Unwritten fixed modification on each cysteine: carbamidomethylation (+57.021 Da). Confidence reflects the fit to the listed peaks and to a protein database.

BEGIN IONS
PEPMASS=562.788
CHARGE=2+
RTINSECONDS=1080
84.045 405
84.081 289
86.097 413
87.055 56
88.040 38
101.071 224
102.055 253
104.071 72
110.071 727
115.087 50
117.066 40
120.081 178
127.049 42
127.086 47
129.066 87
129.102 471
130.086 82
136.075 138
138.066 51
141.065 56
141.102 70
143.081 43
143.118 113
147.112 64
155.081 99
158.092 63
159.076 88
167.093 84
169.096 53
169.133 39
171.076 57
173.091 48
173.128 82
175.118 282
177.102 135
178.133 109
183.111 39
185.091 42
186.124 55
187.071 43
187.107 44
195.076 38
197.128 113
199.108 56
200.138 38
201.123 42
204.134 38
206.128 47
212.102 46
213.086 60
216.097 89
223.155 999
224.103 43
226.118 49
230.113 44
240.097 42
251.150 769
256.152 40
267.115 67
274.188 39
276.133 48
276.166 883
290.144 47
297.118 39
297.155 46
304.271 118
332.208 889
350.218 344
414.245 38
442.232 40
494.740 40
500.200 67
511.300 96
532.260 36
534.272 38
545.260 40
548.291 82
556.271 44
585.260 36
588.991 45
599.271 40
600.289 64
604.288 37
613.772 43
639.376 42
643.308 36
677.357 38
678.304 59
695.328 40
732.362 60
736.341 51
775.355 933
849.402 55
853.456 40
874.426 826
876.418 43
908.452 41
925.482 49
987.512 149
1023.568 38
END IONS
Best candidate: HIVPDATDTR, secure
Calculated mass: 1123.5622 Da
Explained intensity: 58%
Bond coverage: 6 of 9
Species: Toxoplasma gondii
Order taken from the database: D5-D8
Identified fragments: 223.155 a2+, 775.355 y7+, 332.208 b3-H2O+, 276.166 y2+, 874.426 y8+, 251.150 b2+, 110.071 Imm-H, 86.097 Imm-L/I, 350.218 b3+, 175.118 y1+, 987.512 y9+, 197.128 internal-VP, 155.081 internal-AT-H2O, 159.076 internal-DA-CO, 500.200 internal-PDATD, 158.092 y1-NH3+, 213.086 internal-PD, 678.304 y6+, 849.402 b8+, 173.091 internal-AT, 187.071 internal-DA, 185.091 internal-PD-CO, 169.133 internal-VP-CO, 88.040 Imm-D

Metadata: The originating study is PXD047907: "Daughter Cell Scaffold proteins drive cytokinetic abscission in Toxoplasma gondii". The biological material was derived from Toxoplasma gondii GT1. Experimental condition: material: tachyzoites. The sample was digested using trypsin. Acquired on Q Exactive.